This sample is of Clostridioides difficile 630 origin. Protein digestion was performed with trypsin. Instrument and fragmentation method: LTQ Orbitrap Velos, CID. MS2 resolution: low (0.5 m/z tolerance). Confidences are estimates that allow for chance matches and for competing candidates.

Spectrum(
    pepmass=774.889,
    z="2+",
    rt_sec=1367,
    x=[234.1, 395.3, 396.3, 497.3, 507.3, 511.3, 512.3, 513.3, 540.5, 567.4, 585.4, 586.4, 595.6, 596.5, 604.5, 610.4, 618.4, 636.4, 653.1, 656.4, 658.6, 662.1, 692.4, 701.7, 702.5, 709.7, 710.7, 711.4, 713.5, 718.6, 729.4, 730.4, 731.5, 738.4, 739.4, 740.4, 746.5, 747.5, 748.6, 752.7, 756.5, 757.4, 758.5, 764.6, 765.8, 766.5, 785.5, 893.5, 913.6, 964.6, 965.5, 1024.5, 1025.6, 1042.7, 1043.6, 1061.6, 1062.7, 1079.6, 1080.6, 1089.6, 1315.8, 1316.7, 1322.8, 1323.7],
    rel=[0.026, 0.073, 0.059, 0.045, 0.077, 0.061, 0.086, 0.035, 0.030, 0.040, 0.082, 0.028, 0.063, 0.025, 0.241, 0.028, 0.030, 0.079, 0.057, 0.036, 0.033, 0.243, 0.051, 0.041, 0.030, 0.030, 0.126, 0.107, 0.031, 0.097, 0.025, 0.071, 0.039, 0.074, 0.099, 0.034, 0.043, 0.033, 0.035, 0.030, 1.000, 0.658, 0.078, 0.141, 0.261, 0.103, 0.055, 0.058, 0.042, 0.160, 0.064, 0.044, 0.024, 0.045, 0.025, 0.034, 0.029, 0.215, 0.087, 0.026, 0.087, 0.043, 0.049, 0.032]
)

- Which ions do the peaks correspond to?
  - y5, 507.3
- y6 +E, 636.4
- y7 +K, 764.6
- y8 +E, 893.5
- y9 +A, 964.6
- y10 +D, 1079.6
- y10^2, 540.5
- y11^2 +K, 604.5
- y12 +D, 1322.8
- y12^2, 662.1
- y13^2 +L, 718.6
- b5, 585.4
- b6 +A, 656.4
- b7 +E, 785.5
- b8 +K, 913.6
- b9 +E, 1042.7
- b12 +GSE, 1315.8
- y6-H2O, 618.4
- y7-H2O, 746.5
- y10-H2O, 1061.6
- b5-H2O, 567.4
- b9-H2O, 1024.5
- precursor-H2O^2, 765.8
- b5 M+1, 586.4
- y9 M+1, 965.5
- b9 M+1, 1043.6
- y10-H2O M+1, 1062.7
- y10 M+1, 1080.6
- b12 M+1, 1316.7
- y12 M+1, 1323.7

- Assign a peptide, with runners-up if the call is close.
  LLDKDAEKEGSESK
Probability: 0.99

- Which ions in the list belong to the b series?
  b5, b6, b7, b8, b9 and b12.

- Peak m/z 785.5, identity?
  Peak m/z 785.5 -> b7: the first 7 residues (LLDKDAE), charge 1+.

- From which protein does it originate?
  37-kD nucleoid-associated bacterial protein (CD630_10610, Q18AR5), residues 175 to 188.

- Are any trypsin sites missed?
  2, C-terminal to K4 and K8.